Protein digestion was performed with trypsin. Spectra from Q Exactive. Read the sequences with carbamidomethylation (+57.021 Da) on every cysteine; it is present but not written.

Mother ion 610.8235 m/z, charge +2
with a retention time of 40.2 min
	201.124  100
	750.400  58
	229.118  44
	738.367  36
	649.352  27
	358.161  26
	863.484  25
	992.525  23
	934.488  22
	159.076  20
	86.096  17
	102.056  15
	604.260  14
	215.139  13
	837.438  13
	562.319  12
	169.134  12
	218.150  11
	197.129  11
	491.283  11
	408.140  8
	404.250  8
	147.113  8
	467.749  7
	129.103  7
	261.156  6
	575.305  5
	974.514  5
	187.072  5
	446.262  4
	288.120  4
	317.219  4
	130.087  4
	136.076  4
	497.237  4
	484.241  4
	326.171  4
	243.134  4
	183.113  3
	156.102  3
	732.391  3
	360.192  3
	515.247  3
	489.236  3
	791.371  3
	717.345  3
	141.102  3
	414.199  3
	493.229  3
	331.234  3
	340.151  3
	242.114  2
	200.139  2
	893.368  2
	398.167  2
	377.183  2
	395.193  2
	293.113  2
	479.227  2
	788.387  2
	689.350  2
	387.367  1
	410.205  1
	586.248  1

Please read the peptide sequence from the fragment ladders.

Precursor: m/z 610.8235; charge: 2+; neutral mass: 1219.632 Da.

From the C-terminus, the y series, with water plus one proton (19.018) as its origin:
y1 147.113: +128.095 = K
y2 218.150: +71.037 = A
y3 317.219: +99.069 = V
y4 404.250: +87.031 = S
y5 491.283: +87.033 = S
y6 562.319: +71.036 = A
y7 649.352: +87.033 = S
y8 750.400: +101.048 = T
y9 863.484: +113.084 = L/I
y10 992.525: +129.041 = E
Spacing between the final y ion and MH+: 228.11 = a mass that would fit D + L/I, or E + V

Beginning at a proton (1.007), read the b ions from the N-terminus:
b2 229.118: +228.111 = a mass that would fit D + L/I, or E + V, or M + P
b3 358.161: +129.043 = E

So far the sequence reads <228.111>ELTSASSVAK, with masses in place of the unread parts. Leu and Ile weigh the same, so both are written L.

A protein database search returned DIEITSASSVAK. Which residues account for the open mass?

DI accounts for the 228.111 gap (calc. 228.111).
Its calculated mass is 1219.630 Da, and the precursor gives 1219.632.

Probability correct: 99%
Fragment matches:
y1: 147.113
y2: 218.150
y3: 317.219
y4: 404.250
y5: 491.283
y6: 562.319
y7: 649.352
y8: 750.400
y9: 863.484
y10: 992.525
b2: 229.118
b3: 358.161
y1-H2O: 129.103
y1-NH3: 130.087
y2-H2O: 200.139
y8-H2O: 732.391
y10-H2O: 974.514
b3-H2O: 340.151
a2: 201.124
internal-IT-H2O: 197.129
internal-IT: 215.139
internal-IE: 243.134
imm(L/I): 86.096
imm(E): 102.056
Another precursor seems to contribute: TGEPVYEDIAK (2+, m/z 611.30): b2 159.076, b3 288.120, y3 331.234, y4 446.262, b5 484.241, y5 575.305, y6 738.367, y7 837.438, y8 934.488